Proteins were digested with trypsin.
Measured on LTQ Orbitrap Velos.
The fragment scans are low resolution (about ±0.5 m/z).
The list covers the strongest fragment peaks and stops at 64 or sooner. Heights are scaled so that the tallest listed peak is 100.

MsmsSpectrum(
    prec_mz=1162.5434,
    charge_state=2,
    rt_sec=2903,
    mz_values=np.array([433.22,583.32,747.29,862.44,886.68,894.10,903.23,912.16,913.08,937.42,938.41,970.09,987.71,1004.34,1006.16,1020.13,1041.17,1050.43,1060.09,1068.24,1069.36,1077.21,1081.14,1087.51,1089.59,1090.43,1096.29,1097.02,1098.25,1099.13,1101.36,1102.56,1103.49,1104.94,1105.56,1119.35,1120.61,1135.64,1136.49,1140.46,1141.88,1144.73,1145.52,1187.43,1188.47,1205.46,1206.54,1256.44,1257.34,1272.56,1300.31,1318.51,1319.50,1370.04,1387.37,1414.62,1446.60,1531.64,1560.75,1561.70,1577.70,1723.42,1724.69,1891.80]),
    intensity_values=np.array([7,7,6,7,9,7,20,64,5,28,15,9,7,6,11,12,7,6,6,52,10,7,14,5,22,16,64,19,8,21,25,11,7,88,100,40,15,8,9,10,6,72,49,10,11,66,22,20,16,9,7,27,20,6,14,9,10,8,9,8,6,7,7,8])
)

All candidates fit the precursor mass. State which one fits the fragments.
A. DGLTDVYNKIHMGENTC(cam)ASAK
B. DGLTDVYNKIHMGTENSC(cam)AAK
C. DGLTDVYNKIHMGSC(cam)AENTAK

C, peptide DGLTDVYNKIHMGSC(cam)AENTAK. b and y ions matched: 16 for A, 17 for B and 19 for C.

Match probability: 99%
Annotation: 1104.94 [y20^2] | 1205.46 [y11] | 912.16 [y16^2] | 1068.24 [y10] | 1119.35 [b10] | 937.42 [y9] | 1318.51 [y12] | 1101.36 [b10-18] | 1089.59 [b20^2] | 1206.54 [y11 isotope] | 1256.44 [b11] | 1319.50 [y12 isotope] | 1257.34 [b11 isotope] | 938.41 [y9 isotope] | 1387.37 [b12] | 1020.13 [y18^2] | 1006.16 [b9] | 1069.36 [y10 isotope] | 1446.60 [y13] | 1187.43 [y11-18] | 1560.75 [y14] | 1561.70 [y14 isotope] | 1531.64 [b14] | 1891.80 [b17] | 433.22 [y4] | 1300.31 [y12-18] | 583.32 [b6-18] | 1050.43 [y10-18]